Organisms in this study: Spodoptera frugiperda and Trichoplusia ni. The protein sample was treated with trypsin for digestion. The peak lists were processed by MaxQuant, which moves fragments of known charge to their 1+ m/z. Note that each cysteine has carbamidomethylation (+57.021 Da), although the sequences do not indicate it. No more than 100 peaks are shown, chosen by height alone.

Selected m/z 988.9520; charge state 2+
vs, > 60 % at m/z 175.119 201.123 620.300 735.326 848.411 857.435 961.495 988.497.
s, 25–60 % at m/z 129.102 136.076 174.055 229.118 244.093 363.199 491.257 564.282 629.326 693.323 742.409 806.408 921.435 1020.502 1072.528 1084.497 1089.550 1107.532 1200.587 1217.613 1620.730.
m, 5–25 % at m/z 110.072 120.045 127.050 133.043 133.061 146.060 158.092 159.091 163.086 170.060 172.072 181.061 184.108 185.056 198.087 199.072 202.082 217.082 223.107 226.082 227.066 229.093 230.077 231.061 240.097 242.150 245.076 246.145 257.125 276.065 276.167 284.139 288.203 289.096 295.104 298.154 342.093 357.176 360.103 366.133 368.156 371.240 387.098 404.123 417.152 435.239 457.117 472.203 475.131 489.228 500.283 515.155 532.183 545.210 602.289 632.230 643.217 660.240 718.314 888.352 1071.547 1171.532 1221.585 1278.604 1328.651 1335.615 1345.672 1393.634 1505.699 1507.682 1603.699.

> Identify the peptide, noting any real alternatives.
1. DLQDCQQQLLDEQSTR	99%

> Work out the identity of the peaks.
m/z 175.119: y1 +R
m/z 276.167: y2 +T
m/z 363.199: y3 +S
m/z 491.257: y4 +Q
m/z 620.300: y5 +E
m/z 735.326: y6 +D
m/z 848.411: y7 +L
m/z 961.495: y8 +L
m/z 1089.550: y9 +Q
m/z 1217.613: y10 +Q
m/z 1345.672: y11 +Q
m/z 1505.699: y12 +C
m/z 1620.730: y13 +D
m/z 229.118: b2 +DL
m/z 357.176: b3 +Q
m/z 472.203: b4 +D
m/z 632.230: b5 +C
m/z 888.352: b7 +QQ
m/z 158.092: y1-NH3
m/z 602.289: y5-H2O
m/z 1071.547: y9-H2O
m/z 1072.528: y9-NH3
m/z 1200.587: y10-NH3
m/z 1328.651: y11-NH3
m/z 1603.699: y13-NH3
m/z 201.123: a2
m/z 217.082: internal DE-CO
m/z 227.066: internal DE-H2O
m/z 242.150: internal LQ
m/z 244.093: internal QD
m/z 245.076: internal DE
m/z 257.125: internal QQ
m/z 276.065: internal DC
m/z 289.096: internal CQ
m/z 404.123: internal QDC
m/z 417.152: internal CQQ
m/z 532.183: internal QDCQ
m/z 545.210: internal CQQQ
m/z 133.043: C(cam) immonium

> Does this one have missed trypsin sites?
None.

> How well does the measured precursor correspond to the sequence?
m/z (calc) = 988.9525; error = -0.5 ppm.

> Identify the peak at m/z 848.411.
The peak at m/z 848.411 is assigned to y7, which represents the last 7 residues (LDEQSTR), charge 1+.

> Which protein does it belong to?
Rho-associated protein kinase let-502 (LOC118273703, A0A9R0DTQ2, Spodoptera frugiperda), residues 1050 to 1065 (other genes whose proteins hold it: 1).